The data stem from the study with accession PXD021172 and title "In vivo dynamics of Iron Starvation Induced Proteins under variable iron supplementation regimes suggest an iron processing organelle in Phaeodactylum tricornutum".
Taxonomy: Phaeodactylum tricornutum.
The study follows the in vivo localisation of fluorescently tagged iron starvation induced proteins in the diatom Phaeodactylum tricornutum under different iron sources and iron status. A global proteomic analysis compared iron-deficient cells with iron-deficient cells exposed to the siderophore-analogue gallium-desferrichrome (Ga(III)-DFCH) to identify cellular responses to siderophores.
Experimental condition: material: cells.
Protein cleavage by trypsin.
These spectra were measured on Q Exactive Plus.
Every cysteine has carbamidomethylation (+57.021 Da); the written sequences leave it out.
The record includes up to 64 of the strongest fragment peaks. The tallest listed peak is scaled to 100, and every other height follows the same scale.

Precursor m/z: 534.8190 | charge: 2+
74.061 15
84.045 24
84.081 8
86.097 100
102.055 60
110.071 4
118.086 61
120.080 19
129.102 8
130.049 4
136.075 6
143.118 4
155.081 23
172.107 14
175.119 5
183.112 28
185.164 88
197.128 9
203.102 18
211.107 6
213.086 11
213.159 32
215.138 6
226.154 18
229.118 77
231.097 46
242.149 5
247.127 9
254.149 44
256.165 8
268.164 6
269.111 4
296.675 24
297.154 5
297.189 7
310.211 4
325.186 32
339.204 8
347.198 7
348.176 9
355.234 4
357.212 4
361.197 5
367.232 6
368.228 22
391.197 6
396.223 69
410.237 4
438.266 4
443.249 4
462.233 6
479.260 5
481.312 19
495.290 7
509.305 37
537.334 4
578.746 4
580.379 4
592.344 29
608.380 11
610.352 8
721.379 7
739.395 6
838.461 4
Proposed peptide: VLPGVAALTEV
Estimated confidence: 0.99
Modified residues: none; Monoisotopic mass: 1067.6227 Da; Intensity explained: 63%; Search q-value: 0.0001; Neutral mass: 1067.623 Da; Residues the ladder does not order: V1-L2, V5-A6
Peak annotations:
T immonium: 74.061
E-H2O immonium: 84.045
L/I immonium: 86.097
E immonium: 102.055
y1: 118.086
a2: 185.164
b2: 213.159
y2-H2O: 229.118
internal VAA: 242.149
y2: 247.127
internal PGV: 254.149
internal AAL: 256.165
internal LPG: 268.164
b3: 310.211
internal PGVA: 325.186
y3: 348.176
internal VAAL: 355.234
internal AALT: 357.212
b4: 367.232
internal PGVAA: 396.223
y4-H2O: 443.249
internal PGVAAL: 509.305
b6: 537.334
a7: 580.379
b7: 608.380
y9-H2O: 838.461